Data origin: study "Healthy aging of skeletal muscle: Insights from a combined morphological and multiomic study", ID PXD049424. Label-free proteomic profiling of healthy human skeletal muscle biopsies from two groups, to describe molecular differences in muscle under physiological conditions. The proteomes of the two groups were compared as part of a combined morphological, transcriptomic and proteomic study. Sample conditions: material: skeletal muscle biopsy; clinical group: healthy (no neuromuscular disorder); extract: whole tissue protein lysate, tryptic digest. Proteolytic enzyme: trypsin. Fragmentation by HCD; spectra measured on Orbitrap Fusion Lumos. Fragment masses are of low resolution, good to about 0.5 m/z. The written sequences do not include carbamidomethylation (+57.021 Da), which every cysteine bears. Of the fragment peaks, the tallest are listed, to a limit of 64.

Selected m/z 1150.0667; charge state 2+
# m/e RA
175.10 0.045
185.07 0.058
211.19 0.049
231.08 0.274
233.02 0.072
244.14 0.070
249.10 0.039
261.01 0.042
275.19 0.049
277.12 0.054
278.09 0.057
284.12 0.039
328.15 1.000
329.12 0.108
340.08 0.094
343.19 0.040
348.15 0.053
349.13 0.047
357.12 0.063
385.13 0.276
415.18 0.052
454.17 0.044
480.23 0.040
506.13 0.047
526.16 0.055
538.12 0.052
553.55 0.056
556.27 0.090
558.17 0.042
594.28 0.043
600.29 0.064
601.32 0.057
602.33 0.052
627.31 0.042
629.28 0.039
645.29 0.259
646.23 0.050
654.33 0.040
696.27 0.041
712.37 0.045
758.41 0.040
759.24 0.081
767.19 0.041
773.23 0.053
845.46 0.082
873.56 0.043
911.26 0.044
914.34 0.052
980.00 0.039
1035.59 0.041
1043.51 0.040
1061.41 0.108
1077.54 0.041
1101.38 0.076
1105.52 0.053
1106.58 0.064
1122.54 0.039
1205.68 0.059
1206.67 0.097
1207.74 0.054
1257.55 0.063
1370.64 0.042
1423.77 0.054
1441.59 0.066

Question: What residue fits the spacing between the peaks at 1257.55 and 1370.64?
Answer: The match is leucine or isoleucine (L/I): gap 113.09, residue mass 113.08.

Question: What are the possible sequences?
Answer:
- YGVGEPLESEPVLAVNPYGPPD [very strong, 99%]

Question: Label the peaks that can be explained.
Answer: y2 (231.08) | y3 (328.15) | y4 (385.13) | b5 (506.13) | y6-H2O (627.31) | y6 (645.29) | y6 isotope (646.23) | y7 (759.24) | b8 (845.46) | b9-H2O (914.34) | b10-H2O (1043.51) | b10 (1061.41) | b12 (1257.55) | b13 (1370.64) | b14-H2O (1423.77) | b14 (1441.59)

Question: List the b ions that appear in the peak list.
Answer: b5, b8, b10, b12, b13 and b14.